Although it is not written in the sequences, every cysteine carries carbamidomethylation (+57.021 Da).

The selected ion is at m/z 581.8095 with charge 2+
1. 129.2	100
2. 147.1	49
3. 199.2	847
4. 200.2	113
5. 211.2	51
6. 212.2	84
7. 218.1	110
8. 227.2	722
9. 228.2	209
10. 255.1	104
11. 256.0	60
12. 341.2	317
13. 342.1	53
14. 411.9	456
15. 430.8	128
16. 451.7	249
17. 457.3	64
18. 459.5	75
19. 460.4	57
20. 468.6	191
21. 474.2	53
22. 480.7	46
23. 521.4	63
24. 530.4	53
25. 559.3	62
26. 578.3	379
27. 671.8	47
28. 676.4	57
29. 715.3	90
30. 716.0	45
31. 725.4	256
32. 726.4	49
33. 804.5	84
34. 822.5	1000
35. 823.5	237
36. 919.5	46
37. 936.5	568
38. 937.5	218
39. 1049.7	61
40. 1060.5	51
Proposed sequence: ILNPFGSSEAK - almost certain
Molecular formula: C52H83N13O17
Theoretical neutral mass: 1161.6030 Da
Precursor error: +1.3 ppm
Bonds covered: 8 of 10
Measured neutral mass: 1161.604 Da
Order not fixed by the main ion series: S7-E9
Fragment assignments: 129.2 y1-H2O, 147.1 y1, 199.2 a2, 218.1 y2, 227.2 b2, 341.2 b3, 411.9 y8^2, 521.4 y5, 578.3 y6, 725.4 y7, 726.4 y7+i, 804.5 y8-H2O, 822.5 y8, 823.5 y8+i, 919.5 y9-NH3, 936.5 y9, 937.5 y9+i, 1049.7 y10

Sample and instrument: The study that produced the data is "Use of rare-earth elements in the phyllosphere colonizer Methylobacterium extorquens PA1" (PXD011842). The analysed material came from Methylorubrum extorquens PA1. Sample conditions: strain: PA1; material: bacterial cells; setting: in planta (Arabidopsis thaliana phyllosphere). The sample was digested using trypsin. Measured on Orbitrap Fusion (HCD). Fragment m/z values are accurate only to about 0.5.